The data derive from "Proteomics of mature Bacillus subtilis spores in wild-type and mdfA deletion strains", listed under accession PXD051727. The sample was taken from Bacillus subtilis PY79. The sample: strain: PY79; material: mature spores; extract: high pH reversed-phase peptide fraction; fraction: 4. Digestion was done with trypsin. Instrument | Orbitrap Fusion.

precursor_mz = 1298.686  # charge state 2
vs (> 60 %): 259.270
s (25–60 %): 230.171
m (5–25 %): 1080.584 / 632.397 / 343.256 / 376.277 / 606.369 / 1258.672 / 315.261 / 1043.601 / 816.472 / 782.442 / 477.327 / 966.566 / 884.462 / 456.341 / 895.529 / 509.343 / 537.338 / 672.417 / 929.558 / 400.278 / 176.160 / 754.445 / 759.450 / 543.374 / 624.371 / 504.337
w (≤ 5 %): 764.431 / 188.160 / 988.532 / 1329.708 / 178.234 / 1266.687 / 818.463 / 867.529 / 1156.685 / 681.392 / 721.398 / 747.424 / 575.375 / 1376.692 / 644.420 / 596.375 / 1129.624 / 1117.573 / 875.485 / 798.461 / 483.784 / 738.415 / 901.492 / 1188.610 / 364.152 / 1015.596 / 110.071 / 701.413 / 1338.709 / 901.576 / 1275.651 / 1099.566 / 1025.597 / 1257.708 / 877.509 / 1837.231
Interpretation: (tmt)-ILSESGLNITSAESM(ox)ADGAQK(tmt)
Estimated probability: 99%
Molecular formula: C103[13C]8H188N26[15N]2O40S
Calculated monoisotopic mass: 2595.3467 Da
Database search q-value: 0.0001
Taxon: Bacillus subtilis
Precursor neutral mass: 2595.357 Da
Fragment annotation:
m/z 230.171: cleaved tag
m/z 632.397: y4
m/z 343.256: b1
m/z 376.277: y1
m/z 315.261: a1
m/z 1043.601: b8
m/z 816.472: b6
m/z 456.341: b2
m/z 672.417: b4
m/z 929.558: b7
m/z 759.450: b5
m/z 543.374: b3
m/z 504.337: y2
m/z 988.532: y8-CH4SO
m/z 1266.687: precursor-CH4SO^2+
m/z 818.463: y6
m/z 1156.685: b9
m/z 747.424: y5
m/z 575.375: y3
m/z 1376.692: y12-CH4SO
m/z 644.420: a4
m/z 1117.573: y9-CH4SO
m/z 798.461: b6-H2O
m/z 1188.610: y10-CH4SO
m/z 1275.651: y11-CH4SO
m/z 1025.597: b8-H2O
Probably co-isolated: (tmt)-LGHSGTIAYEAWPVYDETK(tmt) [z=2] - b2 400.278, y2 477.327, b3 537.338, y3 606.369, b4 624.371, b5 681.392, y4 721.398, b6 782.442, y5 884.462, b7 895.529, b8 966.566, y7 1080.584, b9 1129.624, b10 1258.672, b11 1329.708